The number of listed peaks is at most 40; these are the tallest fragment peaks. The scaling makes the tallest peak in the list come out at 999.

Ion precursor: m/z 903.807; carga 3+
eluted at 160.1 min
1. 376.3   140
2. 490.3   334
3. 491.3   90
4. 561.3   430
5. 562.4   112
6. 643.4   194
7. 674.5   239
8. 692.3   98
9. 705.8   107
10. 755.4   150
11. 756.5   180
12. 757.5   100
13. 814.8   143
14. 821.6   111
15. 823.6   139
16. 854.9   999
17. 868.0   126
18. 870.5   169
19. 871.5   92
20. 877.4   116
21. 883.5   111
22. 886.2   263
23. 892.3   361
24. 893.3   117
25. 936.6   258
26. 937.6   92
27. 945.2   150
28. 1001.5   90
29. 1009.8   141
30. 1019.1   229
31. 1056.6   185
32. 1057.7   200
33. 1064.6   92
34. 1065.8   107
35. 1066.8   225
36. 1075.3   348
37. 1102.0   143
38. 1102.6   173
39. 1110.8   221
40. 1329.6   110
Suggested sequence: [+229.1629]-SGGVILNGEGTDTNTQDFLANK[+229.1629] [0.99]
Elemental formula: C110[13C]8H191N29[15N]2O41
Bonds covered: 13 of 21
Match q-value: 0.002
Organism: Mus musculus
Observed mass: 2708.399 Da
Order not fixed by the main ion series: S1-I5, G10-D12, T13-T15
Marked peaks:
1. 376.3   140 = y1+
2. 490.3   334 = y2+
3. 491.3   90 = y2+ isotope
4. 561.3   430 = y3+
5. 562.4   112 = y3+ isotope
6. 643.4   194 = b5+
7. 674.5   239 = y4+
8. 692.3   98 = ?
9. 705.8   107 = ?
10. 755.4   150 = ?
11. 756.5   180 = b6+
12. 757.5   100 = b6+ isotope
13. 814.8   143 = ?
14. 821.6   111 = y5+
15. 823.6   139 = b15++
16. 854.9   999 = ?
17. 868.0   126 = ?
18. 870.5   169 = b7+
19. 871.5   92 = b7+ isotope
20. 877.4   116 = ?
21. 883.5   111 = ?
22. 886.2   263 = ?
23. 892.3   361 = y14++
24. 893.3   117 = ?
25. 936.6   258 = y6+
26. 937.6   92 = y6+ isotope
27. 945.2   150 = b17++
28. 1001.5   90 = ?
29. 1009.8   141 = ?
30. 1019.1   229 = ?
31. 1056.6   185 = b9+
32. 1057.7   200 = ?
33. 1064.6   92 = y7+
34. 1065.8   107 = ?
35. 1066.8   225 = ?
36. 1075.3   348 = b19++
37. 1102.0   143 = ?
38. 1102.6   173 = ?
39. 1110.8   221 = b20++
40. 1329.6   110 = b12+

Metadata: Source species: Mus musculus. The digestion used trypsin. The spectra come from Orbitrap Fusion Lumos, and fragmentation was by CID. The fragment scans are low resolution (about ±0.5 m/z).